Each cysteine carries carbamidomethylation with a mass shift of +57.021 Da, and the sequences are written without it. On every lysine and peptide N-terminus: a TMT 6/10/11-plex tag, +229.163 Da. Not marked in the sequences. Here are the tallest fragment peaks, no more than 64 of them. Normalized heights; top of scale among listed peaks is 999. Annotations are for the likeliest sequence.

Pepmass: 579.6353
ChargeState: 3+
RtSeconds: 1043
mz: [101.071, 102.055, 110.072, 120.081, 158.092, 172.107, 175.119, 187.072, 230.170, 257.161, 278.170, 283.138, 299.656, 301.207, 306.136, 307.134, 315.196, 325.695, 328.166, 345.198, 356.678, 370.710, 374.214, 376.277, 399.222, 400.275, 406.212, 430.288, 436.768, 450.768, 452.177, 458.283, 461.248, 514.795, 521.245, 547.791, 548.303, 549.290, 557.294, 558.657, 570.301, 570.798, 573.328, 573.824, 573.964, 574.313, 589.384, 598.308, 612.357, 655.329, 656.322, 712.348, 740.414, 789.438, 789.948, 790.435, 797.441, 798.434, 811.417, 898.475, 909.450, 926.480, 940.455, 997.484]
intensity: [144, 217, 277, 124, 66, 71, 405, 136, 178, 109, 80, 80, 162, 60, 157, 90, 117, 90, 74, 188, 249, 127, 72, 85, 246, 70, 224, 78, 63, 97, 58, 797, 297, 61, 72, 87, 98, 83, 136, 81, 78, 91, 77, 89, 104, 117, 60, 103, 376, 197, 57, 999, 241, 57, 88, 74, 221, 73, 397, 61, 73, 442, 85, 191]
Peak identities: 175.119 = y1; 374.214 = y3; 461.248 = y4; 598.308 = y5; 299.656 = y5²⁺; 655.329 = y6; 328.166 = y6²⁺; 712.348 = y7; 356.678 = y7²⁺; 811.417 = y8; 406.212 = y8²⁺; 940.455 = y9; 997.484 = y10; 345.198 = b1; 458.283 = b2; 612.357 = b4; 740.414 = b5; 797.441 = b6; 926.480 = b7; 158.092 = y1-NH3; 909.450 = b7-NH3; 430.288 = a2; 573.964 = p-NH3³⁺; 187.072 = int(GE); 283.138 = int(PGQ); 101.071 = imm(Q); 102.055 = imm(E); 110.072 = imm(H); 230.170 = whole tag
Top candidate: DLPGQGEVGGHSQAR (confidence 99%)
Chemical formula: C69[13C]4H118N23[15N]O25
Mass error: +2.1 ppm
Cleavages seen: 12 of 14
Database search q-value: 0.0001
Organism: Rattus norvegicus
Precursor neutral mass: 1735.884 Da
Stretches of unproven order: P3-G4, Q13-A14

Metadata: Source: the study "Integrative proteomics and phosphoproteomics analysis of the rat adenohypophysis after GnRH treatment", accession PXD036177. The analysed material came from Rattus norvegicus. Adenohypophysis lysed in 8 M urea, reduced, alkylated, trypsin digested, TMT labelled, high-pH reverse-phase fractionated, IMAC phosphopeptide enrichment; EASY-nLC 1200 nanoLC coupled to Q Exactive HF-X, DDA, MaxQuant. The sample was digested using trypsin. Fragmented by HCD.